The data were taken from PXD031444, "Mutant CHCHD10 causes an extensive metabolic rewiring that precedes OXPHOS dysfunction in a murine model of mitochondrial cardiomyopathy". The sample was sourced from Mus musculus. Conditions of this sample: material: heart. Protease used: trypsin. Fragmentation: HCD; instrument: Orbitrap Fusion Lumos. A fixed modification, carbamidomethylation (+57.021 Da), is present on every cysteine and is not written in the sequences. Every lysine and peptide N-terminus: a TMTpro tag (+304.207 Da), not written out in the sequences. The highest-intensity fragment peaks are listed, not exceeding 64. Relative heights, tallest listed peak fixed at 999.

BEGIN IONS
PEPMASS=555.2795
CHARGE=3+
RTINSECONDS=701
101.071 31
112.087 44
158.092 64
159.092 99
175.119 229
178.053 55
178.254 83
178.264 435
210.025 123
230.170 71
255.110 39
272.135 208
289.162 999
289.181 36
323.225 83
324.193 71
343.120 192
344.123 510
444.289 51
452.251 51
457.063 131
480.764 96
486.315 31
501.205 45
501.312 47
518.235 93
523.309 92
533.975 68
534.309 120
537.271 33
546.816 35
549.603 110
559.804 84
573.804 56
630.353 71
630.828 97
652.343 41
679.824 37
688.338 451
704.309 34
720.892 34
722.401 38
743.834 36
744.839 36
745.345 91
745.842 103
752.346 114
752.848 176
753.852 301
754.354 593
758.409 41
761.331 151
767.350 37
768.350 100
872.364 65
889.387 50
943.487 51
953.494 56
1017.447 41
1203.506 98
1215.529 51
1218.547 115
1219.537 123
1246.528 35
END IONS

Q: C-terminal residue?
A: It is arginine (R).

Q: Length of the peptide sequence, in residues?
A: The peptide has 11 residues.

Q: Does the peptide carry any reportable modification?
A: The answer is no.

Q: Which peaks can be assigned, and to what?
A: 175.119 [y1 +R] | 289.162 [y2 +N] | 518.235 [y4 +ND] | 704.309 [y5 +W] | 761.331 [y6 +G] | 889.387 [y7 +Q] | 1017.447 [y8 +Q] | 1203.506 [y10 +GE] | 324.193 [b3²⁺ +RGE] | 452.251 [b5²⁺ +QQ] | 480.764 [b6²⁺ +G] | 573.804 [b7²⁺ +W] | 630.828 [b8²⁺ +N] | 688.338 [b9²⁺ +D] | 158.092 [y1-NH3] | 272.135 [y2-NH3] | 501.205 [y4-NH3] | 872.364 [y7-NH3] | 501.312 [b2-NH3] | 630.353 [b3-NH3] | 758.409 [b4-NH3] | 943.487 [b6-NH3] | 679.824 [b9-NH3²⁺] | 549.603 [parent-NH3³⁺] | 344.123 [int. NDN] | 101.071 [imm(Q)] | 112.087 [imm(R-NH3)] | 159.092 [imm(W)]

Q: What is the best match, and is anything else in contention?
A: RGEQQGWNDNR
Conf.: 99%